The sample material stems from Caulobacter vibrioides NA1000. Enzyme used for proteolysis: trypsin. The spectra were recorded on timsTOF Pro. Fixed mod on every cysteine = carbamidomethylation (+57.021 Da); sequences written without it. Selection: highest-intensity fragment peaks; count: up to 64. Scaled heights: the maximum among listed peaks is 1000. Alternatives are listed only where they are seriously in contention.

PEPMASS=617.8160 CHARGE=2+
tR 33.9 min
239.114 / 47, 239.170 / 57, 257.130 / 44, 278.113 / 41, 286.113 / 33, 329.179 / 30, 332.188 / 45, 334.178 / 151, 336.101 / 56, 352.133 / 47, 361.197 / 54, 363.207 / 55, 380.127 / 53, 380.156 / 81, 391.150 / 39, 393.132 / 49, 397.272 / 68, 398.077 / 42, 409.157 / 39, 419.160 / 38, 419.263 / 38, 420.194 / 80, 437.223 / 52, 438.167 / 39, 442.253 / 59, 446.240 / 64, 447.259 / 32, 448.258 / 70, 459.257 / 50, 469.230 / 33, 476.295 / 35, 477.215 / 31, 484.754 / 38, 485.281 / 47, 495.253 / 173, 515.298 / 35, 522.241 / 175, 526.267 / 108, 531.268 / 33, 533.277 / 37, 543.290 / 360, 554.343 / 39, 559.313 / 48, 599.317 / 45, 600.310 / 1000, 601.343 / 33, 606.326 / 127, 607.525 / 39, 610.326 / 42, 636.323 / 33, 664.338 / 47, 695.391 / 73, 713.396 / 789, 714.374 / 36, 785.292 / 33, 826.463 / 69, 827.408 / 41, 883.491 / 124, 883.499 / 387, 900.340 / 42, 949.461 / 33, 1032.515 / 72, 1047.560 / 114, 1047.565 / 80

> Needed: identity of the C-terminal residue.
K (lysine).

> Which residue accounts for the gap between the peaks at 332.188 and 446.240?
For a gap of 114.052, the match is asparagine (N), with residue mass 114.043.

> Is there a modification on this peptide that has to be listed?
No, nothing to report.

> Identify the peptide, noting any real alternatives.
GMYGLLGPNGAGK, near certain

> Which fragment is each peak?
600.310 -> y7, 713.396 -> y8, 883.499 -> y10, 543.290 -> y6, 522.241 -> b5, 334.178 -> YGL internal, 526.267 -> y6-17, 826.463 -> y9, 446.240 -> y5, 442.253 -> y10^2, 352.133 -> b3, 332.188 -> y4, 391.150 -> b4-18, 409.157 -> b4, 447.259 -> YGLL internal

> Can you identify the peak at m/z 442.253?
The m/z 442.253 peak is y10^2, meaning the last 10 residues (GLLGPNGAGK), charge 2+.

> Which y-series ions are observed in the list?
y4, y5, y6, y7, y8, y9 and y10.

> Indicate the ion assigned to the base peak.
Assignment for m/z 600.310: y7, i.e. the last 7 residues (GPNGAGK), charge 1+.